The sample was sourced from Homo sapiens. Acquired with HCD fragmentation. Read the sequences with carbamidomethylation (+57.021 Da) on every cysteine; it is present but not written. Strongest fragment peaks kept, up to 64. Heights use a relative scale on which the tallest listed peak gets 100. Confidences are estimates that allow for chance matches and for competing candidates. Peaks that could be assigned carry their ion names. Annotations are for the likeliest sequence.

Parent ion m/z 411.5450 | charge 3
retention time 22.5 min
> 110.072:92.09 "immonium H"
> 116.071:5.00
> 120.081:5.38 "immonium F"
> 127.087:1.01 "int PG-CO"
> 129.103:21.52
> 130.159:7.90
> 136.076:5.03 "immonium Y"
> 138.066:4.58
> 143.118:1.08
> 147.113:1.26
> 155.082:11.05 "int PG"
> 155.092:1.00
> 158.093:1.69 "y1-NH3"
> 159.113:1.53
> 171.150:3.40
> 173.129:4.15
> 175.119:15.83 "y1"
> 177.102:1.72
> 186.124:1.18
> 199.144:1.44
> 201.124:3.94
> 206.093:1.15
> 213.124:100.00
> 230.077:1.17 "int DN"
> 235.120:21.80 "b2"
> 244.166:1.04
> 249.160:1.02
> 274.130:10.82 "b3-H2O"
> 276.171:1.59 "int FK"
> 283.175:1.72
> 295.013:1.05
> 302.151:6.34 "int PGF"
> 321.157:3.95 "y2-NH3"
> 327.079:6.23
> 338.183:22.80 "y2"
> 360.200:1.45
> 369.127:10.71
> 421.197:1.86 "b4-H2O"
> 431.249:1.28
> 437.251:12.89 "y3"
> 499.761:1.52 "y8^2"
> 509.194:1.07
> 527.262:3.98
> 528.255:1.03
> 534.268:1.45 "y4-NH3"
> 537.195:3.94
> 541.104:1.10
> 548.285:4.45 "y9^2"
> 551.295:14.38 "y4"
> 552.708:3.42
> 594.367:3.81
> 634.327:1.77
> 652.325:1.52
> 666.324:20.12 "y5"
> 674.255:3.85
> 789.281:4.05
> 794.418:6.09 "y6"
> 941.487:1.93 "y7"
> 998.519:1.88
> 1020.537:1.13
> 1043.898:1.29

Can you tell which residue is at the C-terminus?
Arginine (R).

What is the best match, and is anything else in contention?
HPGFKDNVYR
Posterior probability: 99%

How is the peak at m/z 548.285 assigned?
m/z 548.285 is y9^2: the last 9 residues (PGFKDNVYR), charge 2+.

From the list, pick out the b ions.
b2.

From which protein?
Tryptophan 5-hydroxylase 1 (TPH1, P17752), residues 133 to 142 (not unique: other genes encoding it, 1).